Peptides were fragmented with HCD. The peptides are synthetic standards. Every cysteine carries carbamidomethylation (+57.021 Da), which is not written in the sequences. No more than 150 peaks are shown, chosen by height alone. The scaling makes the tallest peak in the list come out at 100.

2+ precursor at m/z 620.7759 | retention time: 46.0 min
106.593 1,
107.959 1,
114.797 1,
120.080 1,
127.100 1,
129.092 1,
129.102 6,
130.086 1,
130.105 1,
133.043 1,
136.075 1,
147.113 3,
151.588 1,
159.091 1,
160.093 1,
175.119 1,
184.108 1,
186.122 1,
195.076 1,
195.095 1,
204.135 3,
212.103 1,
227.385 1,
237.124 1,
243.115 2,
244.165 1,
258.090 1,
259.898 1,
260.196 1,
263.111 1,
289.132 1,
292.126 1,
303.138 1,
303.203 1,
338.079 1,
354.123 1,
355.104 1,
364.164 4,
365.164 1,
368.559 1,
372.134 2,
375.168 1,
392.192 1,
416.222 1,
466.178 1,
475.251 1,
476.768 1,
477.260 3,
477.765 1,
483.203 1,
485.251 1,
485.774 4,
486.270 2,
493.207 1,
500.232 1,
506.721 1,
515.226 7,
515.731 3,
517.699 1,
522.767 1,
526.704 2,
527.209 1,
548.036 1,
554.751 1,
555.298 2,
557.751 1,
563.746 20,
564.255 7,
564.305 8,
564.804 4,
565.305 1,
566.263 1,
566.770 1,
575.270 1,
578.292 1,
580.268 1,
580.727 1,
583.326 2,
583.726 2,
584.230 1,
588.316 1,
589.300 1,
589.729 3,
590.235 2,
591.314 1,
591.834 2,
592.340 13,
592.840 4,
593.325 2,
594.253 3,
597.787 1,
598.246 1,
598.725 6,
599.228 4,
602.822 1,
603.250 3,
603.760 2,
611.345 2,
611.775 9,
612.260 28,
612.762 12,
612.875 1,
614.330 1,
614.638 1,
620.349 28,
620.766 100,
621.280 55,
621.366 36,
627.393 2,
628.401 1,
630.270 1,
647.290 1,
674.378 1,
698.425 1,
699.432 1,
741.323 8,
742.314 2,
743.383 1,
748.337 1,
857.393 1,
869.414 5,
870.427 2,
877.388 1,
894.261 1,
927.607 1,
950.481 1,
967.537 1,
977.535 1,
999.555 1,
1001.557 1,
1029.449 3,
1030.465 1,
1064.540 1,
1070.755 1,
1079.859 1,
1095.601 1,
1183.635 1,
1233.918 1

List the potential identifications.
1. NPCKFTECGK	99%

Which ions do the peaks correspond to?
120.080 (F immonium), 129.102 (y1-H2O), 130.086 (y1-NH3), 130.105 (y1-H2O 13C), 133.043 (C(cam) immonium), 147.113 (y1), 184.108 (a2), 186.122 (y2-H2O), 195.076 (b2-NH3), 204.135 (y2), 212.103 (b2), 258.090 (int(PC)), 289.132 (int(CK)), 354.123 (b3-H2O), 355.104 (b3-NH3), 364.164 (y3), 365.164 (y3 13C), 372.134 (b3), 483.203 (b4-NH3), 493.207 (y4), 500.232 (b4), 506.721 (y8-NH3 2+), 515.226 (y8 2+), 515.731 (y8 2+ 13C), 554.751 (y9-H2O 2+), 563.746 (y9 2+), 594.253 (y5), 611.775 (parent-H2O 2+), 612.260 (parent-NH3 2+), 612.762 (parent-NH3 2+ 13C), 630.270 (b5-NH3), 647.290 (b5), 741.323 (y6), 748.337 (b6), 869.414 (y7), 877.388 (b7), 1029.449 (y8)

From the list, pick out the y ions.
y1, y2, y3, y4, y5, y6, y7, y8 and y9.

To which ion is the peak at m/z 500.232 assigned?
The signal at m/z 500.232 corresponds to b4, namely the first 4 residues (NPCK), charge 1+.